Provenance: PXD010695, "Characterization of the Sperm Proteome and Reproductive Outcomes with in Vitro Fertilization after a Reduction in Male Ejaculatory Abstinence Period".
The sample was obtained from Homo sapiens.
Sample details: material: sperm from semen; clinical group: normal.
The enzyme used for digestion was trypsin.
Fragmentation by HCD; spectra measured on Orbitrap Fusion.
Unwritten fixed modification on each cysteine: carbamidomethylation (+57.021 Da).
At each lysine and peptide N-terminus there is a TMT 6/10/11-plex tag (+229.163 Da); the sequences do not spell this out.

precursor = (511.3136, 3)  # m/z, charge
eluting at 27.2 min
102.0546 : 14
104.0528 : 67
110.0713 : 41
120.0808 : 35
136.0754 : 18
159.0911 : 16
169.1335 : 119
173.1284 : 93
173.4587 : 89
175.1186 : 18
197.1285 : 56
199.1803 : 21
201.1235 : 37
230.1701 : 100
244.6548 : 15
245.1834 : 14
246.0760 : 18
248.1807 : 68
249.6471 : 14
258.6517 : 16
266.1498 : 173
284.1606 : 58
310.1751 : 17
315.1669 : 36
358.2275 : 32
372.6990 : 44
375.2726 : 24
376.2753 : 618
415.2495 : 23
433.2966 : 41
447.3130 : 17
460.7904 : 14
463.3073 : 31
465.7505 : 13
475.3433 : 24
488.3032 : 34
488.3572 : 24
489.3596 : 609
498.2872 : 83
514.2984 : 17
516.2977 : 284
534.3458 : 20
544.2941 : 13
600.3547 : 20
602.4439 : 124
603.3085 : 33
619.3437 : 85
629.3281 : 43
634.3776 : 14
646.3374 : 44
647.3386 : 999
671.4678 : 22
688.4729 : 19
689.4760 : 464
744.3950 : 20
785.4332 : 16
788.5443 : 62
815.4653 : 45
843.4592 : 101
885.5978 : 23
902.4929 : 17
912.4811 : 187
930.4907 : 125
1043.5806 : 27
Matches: {"QGTMPVSLLK": 0.99}
Calculated monoisotopic mass: 1530.9209 Da; Intensity explained: 85%; Cleavages seen: 9 of 9; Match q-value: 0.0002; Protein: Nucleoporin Nup43 (NUP43, Q8NFH3); Protein positions: 249-258; Species: Homo sapiens; Observed mass: 1530.919 Da; Residues whose order the peaks leave open: none
Explained peaks:
104.0528  M immonium
169.1335  internal PV-CO
173.1284  internal SL-CO
197.1285  internal PV
201.1235  internal SL
230.1701  whole tag
245.1834  y2^2
266.1498  internal PVS-H2O
284.1606  internal PVS
358.2275  b1
376.2753  y1
415.2495  b2
488.3032  a3
489.3596  y2
498.2872  b3-H2O
516.2977  b3
602.4439  y3
619.3437  a4
629.3281  b4-H2O
647.3386  b4
671.4678  y4-H2O
689.4760  y4
744.3950  b5
788.5443  y5
815.4653  a6
843.4592  b6
885.5978  y6
902.4929  a7
912.4811  b7-H2O
930.4907  b7
1043.5806  b8